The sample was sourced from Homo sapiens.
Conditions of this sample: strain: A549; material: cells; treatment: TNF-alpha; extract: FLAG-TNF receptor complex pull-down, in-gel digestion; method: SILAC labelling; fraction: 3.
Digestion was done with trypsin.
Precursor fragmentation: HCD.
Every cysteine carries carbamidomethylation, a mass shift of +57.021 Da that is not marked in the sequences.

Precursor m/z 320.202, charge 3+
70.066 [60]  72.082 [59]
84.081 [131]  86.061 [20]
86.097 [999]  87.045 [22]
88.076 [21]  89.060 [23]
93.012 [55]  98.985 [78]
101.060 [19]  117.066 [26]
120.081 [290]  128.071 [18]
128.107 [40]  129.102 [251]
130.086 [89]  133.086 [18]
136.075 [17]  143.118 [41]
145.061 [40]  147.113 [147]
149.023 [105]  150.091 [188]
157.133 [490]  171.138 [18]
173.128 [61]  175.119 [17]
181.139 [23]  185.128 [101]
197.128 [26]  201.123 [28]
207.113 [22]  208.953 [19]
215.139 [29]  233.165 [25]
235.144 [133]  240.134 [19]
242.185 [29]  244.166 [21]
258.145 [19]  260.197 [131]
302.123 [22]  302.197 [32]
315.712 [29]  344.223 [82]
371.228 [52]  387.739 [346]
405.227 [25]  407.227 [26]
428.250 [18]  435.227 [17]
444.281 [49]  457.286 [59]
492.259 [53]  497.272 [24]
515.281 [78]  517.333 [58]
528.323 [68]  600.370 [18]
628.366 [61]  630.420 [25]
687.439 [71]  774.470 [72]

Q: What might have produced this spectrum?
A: ALSGLKELK 0.99

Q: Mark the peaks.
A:
* 86.097 = imm(L/I)
* 157.133 = a2
* 387.739 = y7++
* 129.102 = y1-H2O
* 147.113 = y1
* 260.197 = y2
* 84.081 = imm(K-NH3)
* 185.128 = b2
* 130.086 = y1-NH3
* 344.223 = y6++
* 774.470 = y7
* 687.439 = y6
* 173.128 = int(LS-CO)
* 517.333 = y4
* 371.228 = y3-H2O
* 444.281 = y8++
* 145.061 = int(SG)
* 242.185 = y2-H2O
* 315.712 = y5++
* 201.123 = int(LS)
* 117.066 = int(SG-CO)
* 630.420 = y5
* 244.166 = a3
* 240.134 = int(KE-H2O)
* 258.145 = int(KE)
* 428.250 = int(GLKE)

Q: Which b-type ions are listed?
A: b2.

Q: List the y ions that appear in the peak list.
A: y1, y2, y4, y5, y6, y7 and y8.